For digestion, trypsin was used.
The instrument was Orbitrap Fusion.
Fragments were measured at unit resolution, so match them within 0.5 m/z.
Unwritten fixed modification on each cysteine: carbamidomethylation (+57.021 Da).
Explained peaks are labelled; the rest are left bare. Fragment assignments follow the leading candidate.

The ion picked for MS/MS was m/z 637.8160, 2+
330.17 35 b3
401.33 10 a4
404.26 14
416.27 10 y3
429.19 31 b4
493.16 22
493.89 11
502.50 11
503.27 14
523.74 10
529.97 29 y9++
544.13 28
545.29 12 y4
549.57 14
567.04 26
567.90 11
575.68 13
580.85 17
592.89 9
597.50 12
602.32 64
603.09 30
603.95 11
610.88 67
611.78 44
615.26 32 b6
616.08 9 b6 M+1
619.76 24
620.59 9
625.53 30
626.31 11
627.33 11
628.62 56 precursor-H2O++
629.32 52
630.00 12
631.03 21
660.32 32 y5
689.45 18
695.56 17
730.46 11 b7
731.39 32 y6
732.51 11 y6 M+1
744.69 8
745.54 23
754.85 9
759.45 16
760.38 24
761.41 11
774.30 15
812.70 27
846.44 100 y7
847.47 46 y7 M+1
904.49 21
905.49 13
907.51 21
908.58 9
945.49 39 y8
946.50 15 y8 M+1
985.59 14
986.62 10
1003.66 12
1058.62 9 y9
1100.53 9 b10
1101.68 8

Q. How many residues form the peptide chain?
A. Peptide length = 11 residues.

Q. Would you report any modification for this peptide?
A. Modifications to report: none.

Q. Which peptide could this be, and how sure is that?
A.
1. TDLVDADELQR (99%)

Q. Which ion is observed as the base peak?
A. Identity of m/z 846.44: y7 - the last 7 residues (DADELQR), charge 1+.